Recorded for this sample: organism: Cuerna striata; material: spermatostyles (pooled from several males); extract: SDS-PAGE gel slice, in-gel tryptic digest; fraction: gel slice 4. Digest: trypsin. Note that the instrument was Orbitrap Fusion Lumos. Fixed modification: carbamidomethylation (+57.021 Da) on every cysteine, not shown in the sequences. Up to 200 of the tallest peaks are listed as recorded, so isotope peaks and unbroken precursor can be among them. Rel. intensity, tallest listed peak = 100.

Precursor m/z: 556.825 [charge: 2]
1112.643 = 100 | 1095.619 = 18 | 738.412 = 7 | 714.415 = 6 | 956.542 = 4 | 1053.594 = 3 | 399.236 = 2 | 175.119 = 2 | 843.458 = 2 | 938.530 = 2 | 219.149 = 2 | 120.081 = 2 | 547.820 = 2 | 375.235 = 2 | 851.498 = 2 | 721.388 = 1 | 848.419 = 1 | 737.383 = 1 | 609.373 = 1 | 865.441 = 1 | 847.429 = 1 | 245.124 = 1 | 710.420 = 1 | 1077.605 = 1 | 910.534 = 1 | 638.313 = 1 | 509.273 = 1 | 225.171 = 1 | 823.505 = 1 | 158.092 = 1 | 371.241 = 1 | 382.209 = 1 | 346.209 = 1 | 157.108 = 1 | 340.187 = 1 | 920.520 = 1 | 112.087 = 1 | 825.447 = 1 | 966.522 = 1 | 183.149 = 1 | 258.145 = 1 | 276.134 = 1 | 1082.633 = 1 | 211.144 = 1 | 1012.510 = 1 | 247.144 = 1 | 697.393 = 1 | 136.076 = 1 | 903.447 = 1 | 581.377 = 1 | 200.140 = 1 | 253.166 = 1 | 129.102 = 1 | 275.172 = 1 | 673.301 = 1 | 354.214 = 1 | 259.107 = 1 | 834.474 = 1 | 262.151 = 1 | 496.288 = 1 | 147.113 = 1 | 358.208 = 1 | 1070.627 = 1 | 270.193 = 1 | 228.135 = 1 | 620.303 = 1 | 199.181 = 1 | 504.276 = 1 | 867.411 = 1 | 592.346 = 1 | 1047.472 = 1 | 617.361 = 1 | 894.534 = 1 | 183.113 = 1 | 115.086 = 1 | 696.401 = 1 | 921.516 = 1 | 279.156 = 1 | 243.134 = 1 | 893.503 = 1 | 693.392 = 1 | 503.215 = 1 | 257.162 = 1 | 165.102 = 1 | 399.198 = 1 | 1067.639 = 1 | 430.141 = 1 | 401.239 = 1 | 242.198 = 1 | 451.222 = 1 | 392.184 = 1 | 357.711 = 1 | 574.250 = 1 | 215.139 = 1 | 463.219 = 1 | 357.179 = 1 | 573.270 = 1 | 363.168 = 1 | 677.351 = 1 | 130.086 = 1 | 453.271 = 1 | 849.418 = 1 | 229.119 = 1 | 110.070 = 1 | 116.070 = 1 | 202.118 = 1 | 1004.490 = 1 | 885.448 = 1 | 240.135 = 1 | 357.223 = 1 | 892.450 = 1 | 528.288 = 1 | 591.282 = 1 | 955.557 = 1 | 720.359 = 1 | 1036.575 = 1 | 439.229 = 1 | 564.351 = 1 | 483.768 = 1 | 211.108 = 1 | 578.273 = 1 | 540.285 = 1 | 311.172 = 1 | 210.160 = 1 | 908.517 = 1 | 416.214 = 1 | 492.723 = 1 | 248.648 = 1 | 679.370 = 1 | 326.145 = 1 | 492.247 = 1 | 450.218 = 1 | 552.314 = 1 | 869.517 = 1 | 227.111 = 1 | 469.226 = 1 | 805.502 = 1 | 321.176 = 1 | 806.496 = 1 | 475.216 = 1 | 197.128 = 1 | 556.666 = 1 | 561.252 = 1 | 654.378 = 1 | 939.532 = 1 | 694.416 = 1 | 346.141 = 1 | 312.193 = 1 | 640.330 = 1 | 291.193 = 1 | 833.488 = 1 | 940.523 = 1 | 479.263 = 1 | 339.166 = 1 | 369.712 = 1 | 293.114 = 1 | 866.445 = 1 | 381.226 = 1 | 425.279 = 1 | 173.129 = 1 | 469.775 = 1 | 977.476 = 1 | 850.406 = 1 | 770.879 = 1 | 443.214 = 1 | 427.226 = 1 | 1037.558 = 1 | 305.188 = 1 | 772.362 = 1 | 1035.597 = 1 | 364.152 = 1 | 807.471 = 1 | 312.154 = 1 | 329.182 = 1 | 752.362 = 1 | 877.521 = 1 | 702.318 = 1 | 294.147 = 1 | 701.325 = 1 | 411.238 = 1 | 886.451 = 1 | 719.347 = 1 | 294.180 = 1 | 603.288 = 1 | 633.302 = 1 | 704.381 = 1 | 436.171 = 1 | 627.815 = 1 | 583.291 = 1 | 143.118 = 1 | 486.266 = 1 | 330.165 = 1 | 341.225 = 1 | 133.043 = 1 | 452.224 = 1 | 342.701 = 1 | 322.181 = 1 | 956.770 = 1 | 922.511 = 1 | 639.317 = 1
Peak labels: 175.119 y1, 262.151 y2, 375.235 y3, 504.276 y4, 617.361 y5, 714.415 y6, 357.711 y6++, 843.458 y7, 956.542 y8, 270.193 b2, 399.236 b3, 496.288 b4, 248.648 b4++, 609.373 b5, 305.188 b5++, 738.412 b6, 369.712 b6++, 851.498 b7, 938.530 b8, 157.108 y1-H2O, 158.092 y1-NH3, 245.124 y2-NH3, 357.223 y3-H2O, 358.208 y3-NH3, 486.266 y4-H2O, 696.401 y6-H2O, 697.393 y6-NH3, 825.447 y7-H2O, 253.166 b2-NH3, 381.226 b3-H2O, 382.209 b3-NH3, 479.263 b4-NH3, 240.135 b4-NH3++, 592.346 b5-NH3, 721.388 b6-NH3, 833.488 b7-H2O, 834.474 b7-NH3, 920.520 b8-H2O, 242.198 a2, 371.241 a3, 581.377 a5, 710.420 a6, 823.505 a7, 910.534 a8, 547.820 prec-H2O++, 1112.643 prec, 312.154 int EIS-H2O, 330.165 int EIS, 340.187 int LEP, 453.271 int LEPL, 469.226 int EPLE, 112.087 immonium R-NH3, 921.516 b8-H2O isotope, 922.511 b8-H2O 2nd isotope, 939.532 b8 isotope
Sequence: RLEPLEISR - 0.99
Mods: none; Intensity explained: 73%; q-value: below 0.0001; Measured neutral mass: 1111.635 Da
Another precursor seems to contribute: VFQVEYAQK (2+), giving 147.113 y1, 247.144 b2, 275.172 y2, 346.209 y3, 509.273 y4, 638.313 y5, 737.383 y6, 865.441 y7, 1012.510 y8